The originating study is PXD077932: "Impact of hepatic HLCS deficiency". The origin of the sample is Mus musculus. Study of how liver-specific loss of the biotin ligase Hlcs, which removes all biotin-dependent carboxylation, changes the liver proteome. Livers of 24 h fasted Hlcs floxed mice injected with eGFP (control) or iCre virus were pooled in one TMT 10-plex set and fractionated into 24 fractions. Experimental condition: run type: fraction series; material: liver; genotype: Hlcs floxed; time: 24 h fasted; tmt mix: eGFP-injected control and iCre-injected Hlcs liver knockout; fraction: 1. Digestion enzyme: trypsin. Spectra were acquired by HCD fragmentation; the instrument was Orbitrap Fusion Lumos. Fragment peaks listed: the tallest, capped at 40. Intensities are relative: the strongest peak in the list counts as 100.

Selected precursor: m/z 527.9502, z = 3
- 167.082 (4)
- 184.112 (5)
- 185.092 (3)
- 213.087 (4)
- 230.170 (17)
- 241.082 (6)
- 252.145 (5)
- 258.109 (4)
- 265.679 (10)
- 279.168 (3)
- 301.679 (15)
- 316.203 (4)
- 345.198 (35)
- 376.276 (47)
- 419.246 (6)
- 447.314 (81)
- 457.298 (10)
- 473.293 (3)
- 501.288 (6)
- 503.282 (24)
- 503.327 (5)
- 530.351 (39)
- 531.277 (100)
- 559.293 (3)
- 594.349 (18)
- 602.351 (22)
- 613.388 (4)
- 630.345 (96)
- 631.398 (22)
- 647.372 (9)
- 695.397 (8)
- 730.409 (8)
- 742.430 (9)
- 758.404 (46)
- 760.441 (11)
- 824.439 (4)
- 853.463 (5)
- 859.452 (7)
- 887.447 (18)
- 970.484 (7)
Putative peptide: (+229.16)-DWVQETM(+15.99)AK(+229.16) (0.99)
Formula: C64[13C]8H114N14[15N]2O21S; Monoisotopic mass: 1580.8274 Da; Mass error: +0.8 ppm; Share of listed intensity explained: 83%; Bonds covered: 8 of 8; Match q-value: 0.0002; Organism: Mus musculus; Measured neutral mass: 1580.829 Da; Residues whose order the peaks leave open: none
Peaks accounted for: [(531.277, "b2"), (630.345, "b3"), (447.314, "y2"), (376.276, "y1"), (758.404, "b4"), (530.351, "y3-CH4SO"), (345.198, "b1"), (503.282, "a2"), (631.398, "y4-CH4SO"), (602.351, "a3"), (594.349, "y3"), (887.447, "b5"), (230.170, "intact tag"), (760.441, "y5-CH4SO"), (695.397, "y4"), (730.409, "a4"), (859.452, "a5"), (970.484, "b6-H2O"), (258.109, "internal-QE"), (824.439, "y5")]